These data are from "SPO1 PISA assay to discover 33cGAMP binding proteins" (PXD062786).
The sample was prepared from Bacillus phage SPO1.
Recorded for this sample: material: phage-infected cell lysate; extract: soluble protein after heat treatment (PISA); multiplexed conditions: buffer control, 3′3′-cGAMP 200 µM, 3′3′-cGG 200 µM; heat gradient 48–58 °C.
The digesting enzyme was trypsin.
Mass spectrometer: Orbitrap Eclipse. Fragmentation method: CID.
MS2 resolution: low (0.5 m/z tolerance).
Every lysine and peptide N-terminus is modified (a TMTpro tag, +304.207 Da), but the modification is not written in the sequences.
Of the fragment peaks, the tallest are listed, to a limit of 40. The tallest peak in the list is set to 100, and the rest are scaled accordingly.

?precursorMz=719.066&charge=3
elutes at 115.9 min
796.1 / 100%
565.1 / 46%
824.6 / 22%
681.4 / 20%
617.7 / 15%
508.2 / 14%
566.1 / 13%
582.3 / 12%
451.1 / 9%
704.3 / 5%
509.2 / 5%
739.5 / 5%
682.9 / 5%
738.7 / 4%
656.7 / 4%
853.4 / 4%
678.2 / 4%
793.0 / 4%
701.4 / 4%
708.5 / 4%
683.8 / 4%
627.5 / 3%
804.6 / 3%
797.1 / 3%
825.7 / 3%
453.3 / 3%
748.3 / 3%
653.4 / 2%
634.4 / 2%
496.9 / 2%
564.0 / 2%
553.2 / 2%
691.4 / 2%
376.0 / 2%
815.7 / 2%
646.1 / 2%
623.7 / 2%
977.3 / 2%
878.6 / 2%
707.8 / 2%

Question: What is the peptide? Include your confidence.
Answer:
1. ATTSQIADAAENIGGK	99%

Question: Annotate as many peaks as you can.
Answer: 376.0 = b1, 451.1 = y1, 508.2 = y2, 509.2 = y2+i, 565.1 = y3, 566.1 = y3+i, 582.3 = b9(2+), 617.7 = b10(2+), 678.2 = y4, 796.1 = b13(2+), 824.6 = b14(2+), 977.3 = b7

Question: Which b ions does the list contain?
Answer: b1, b7, b9, b10, b13 and b14.

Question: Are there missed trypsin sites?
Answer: None were missed.